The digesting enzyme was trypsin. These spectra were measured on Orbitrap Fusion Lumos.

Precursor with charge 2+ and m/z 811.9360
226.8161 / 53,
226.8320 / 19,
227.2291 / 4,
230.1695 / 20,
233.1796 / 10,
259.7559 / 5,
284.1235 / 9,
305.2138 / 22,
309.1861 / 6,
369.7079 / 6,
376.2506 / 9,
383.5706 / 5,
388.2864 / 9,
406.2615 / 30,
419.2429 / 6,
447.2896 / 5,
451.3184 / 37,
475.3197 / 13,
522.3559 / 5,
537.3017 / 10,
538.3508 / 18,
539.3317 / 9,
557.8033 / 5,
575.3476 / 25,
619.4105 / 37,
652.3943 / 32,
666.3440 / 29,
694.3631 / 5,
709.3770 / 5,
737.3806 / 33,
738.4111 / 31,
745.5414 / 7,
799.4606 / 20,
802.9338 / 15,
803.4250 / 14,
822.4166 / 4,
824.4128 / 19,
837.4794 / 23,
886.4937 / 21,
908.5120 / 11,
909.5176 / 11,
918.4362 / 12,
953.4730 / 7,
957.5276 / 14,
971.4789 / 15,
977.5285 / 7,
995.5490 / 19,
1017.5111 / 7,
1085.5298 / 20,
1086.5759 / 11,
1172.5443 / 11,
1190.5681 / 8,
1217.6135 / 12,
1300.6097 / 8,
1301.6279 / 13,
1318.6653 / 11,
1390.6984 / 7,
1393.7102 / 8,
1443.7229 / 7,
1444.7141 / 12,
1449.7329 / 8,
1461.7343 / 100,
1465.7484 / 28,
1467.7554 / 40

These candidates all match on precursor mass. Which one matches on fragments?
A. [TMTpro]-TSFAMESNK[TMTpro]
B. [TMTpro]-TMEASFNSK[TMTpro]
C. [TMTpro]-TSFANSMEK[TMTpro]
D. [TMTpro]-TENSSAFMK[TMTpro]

[TMTpro]-TMEASFNSK[TMTpro] (B). Matching b and y ions: 6 for A, 15 for B, 4 for C and 4 for D.

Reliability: 0.99
Explained peaks: 305.2138: tag ion, 406.2615: b1, 451.3184: y1, 537.3017: b2, 538.3508: y2, 652.3943: y3, 666.3440: b3, 737.3806: b4, 799.4606: y4, 802.9338: prec-H2O 2+, 803.4250: prec-NH3 2+, 824.4128: b5, 886.4937: y5, 953.4730: b6-H2O, 957.5276: y6, 971.4789: b6, 1085.5298: b7, 1086.5759: y7, 1217.6135: y8